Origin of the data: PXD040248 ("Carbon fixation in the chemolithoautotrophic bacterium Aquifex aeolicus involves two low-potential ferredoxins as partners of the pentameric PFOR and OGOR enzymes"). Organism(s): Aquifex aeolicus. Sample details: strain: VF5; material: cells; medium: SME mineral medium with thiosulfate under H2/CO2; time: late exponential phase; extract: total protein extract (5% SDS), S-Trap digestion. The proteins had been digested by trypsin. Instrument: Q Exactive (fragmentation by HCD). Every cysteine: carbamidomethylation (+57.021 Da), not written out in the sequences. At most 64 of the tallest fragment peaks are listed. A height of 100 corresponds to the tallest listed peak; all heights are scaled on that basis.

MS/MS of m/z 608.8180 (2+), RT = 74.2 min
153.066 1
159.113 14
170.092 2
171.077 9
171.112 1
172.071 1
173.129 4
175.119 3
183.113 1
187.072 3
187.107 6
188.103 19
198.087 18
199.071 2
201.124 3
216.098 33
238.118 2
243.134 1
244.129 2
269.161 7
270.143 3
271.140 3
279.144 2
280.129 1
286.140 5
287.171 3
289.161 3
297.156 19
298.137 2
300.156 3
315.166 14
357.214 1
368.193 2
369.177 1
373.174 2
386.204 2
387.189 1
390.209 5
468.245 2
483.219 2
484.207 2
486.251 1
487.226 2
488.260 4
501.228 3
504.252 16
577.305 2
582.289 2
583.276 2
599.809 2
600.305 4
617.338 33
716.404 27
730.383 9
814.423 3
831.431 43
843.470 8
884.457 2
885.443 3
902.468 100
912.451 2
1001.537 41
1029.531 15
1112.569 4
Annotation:
175.119  y1
289.161  y3
390.209  y4
504.252  y5
617.338  y6
716.404  y7
831.431  y8
902.468  y9
1001.537  y10
216.098  b2
315.166  b3
386.204  b4
501.228  b5
487.226  y5-NH3
884.457  y9-H2O
885.443  y9-NH3
198.087  b2-H2O
199.071  b2-NH3
297.156  b3-H2O
298.137  b3-NH3
368.193  b4-H2O
369.177  b4-NH3
483.219  b5-H2O
484.207  b5-NH3
582.289  b6-H2O
583.276  b6-NH3
188.103  a2
287.171  a3
599.809  precursor-H2O^2
171.112  int VA
173.129  int TV-CO
183.113  int TV-H2O
187.072  int AD
201.124  int TV
286.140  int VAD
387.189  int TVAD
Candidate sequences:
1. NTVADVLNTGGR | 0.99
Modifications: none
Calculated mass: 1215.6208 Da
Mass error: +0.6 ppm
Share of listed intensity explained: 79%
Cleavages seen: 9 of 11
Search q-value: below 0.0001
Organism: Aquifex aeolicus
Observed mass: 1215.621 Da